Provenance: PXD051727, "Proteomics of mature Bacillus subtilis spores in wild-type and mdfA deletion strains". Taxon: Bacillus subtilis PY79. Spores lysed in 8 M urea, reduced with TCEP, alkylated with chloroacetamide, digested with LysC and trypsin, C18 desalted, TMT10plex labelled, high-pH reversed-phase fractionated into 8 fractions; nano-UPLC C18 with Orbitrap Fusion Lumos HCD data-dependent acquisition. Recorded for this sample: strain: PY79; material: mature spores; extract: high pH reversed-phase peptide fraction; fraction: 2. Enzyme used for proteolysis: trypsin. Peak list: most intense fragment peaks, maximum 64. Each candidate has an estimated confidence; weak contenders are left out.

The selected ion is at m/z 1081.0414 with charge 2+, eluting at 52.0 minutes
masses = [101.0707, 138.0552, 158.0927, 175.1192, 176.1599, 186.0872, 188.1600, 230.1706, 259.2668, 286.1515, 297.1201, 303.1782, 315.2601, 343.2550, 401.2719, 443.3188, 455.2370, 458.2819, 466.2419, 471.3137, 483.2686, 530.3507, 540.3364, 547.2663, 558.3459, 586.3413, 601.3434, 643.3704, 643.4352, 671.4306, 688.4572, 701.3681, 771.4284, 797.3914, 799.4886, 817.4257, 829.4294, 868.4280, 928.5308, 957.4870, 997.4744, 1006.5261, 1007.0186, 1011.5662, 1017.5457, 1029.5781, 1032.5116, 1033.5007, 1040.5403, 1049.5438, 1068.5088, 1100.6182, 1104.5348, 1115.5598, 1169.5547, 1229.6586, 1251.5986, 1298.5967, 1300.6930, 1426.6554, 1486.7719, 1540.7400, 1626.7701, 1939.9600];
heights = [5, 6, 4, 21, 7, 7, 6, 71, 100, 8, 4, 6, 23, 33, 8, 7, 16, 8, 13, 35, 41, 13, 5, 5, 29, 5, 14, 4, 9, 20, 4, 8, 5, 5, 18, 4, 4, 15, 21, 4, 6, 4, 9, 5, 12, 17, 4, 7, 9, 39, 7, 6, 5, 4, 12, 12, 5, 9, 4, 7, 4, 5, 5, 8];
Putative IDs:
1) [+229.1629]-LQSLQETAEAANEPM[+15.9949]QR | 99%
Calculated mass: 2160.0684 Da | Bond coverage: 13 of 16 | Protein's organism: Bacillus subtilis | Neutral mass: 2160.068 Da
Peak assignments: 175.1192 is y1 | 303.1782 is y2 | 547.2663 is y4 | 343.2550 is b1 | 471.3137 is b2 | 558.3459 is b3 | 671.4306 is b4 | 799.4886 is b5 | 928.5308 is b6 | 1029.5781 is b7 | 1100.6182 is b8 | 1229.6586 is b9 | 1300.6930 is b10 | 158.0927 is y1-NH3 | 286.1515 is y2-NH3 | 483.2686 is y4-CH4SO | 797.3914 is y7-CH4SO | 868.4280 is y8-CH4SO | 997.4744 is y9-CH4SO | 1068.5088 is y10-CH4SO | 1169.5547 is y11-CH4SO | 1298.5967 is y12-CH4SO | 1426.6554 is y13-CH4SO | 1626.7701 is y15-CH4SO | 540.3364 is b3-H2O | 1011.5662 is b7-H2O | 315.2601 is a1 | 443.3188 is a2 | 530.3507 is a3 | 643.4352 is a4 | 101.0707 is imm(Q) | 230.1706 is tag ion